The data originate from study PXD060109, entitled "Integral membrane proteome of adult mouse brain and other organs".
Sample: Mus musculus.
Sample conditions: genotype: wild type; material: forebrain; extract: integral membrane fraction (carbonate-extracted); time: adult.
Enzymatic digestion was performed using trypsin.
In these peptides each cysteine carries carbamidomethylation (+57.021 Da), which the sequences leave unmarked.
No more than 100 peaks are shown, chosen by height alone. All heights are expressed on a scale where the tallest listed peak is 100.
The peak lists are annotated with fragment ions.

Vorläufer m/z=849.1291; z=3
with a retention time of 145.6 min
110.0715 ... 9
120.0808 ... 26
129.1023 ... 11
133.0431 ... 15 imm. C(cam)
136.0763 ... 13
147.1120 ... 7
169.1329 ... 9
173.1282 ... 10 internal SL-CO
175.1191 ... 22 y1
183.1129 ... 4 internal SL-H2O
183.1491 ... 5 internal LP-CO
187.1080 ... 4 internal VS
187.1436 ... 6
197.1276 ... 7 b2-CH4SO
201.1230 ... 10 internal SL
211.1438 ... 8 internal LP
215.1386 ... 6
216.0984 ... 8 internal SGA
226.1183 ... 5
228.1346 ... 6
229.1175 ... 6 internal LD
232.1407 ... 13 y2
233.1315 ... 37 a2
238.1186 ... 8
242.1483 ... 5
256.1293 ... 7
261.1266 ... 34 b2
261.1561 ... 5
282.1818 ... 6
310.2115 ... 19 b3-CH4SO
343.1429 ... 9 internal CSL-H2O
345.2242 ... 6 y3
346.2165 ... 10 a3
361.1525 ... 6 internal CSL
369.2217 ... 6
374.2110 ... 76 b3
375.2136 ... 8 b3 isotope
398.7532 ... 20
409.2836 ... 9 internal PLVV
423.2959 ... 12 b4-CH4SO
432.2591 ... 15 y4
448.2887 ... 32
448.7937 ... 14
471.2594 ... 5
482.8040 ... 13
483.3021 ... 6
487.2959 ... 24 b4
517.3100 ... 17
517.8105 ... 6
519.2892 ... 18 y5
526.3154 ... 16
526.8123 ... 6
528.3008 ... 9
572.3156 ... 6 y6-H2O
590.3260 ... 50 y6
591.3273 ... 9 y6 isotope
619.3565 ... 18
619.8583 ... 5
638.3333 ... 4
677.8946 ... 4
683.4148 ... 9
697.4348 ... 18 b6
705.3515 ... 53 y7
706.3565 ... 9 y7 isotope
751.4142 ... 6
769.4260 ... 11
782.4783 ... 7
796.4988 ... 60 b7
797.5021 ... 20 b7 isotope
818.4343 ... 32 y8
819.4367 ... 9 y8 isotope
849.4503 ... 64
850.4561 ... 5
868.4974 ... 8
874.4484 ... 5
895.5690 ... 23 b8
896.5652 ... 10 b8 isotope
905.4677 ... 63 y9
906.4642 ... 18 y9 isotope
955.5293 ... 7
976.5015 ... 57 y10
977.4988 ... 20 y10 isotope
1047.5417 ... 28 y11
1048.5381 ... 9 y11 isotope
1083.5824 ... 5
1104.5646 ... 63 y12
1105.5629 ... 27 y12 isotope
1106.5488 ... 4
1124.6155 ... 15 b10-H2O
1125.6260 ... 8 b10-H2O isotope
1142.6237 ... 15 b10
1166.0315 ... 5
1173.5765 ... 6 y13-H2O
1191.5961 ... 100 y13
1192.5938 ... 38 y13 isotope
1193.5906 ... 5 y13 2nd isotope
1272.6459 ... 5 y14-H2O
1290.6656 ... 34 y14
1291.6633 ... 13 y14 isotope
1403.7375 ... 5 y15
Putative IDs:
- M[Oxidation]IILPLVVCSLVSGAASLDASSLGR (prob. 99%)
Mods: oxidation on M1
Precursor mass error: -0.0 ppm
Bond coverage: 21 of 24
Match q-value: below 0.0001
Neutral mass: 2544.365 Da
Order not fixed by the main ion series: M1-I2, P5-L6, C9-S10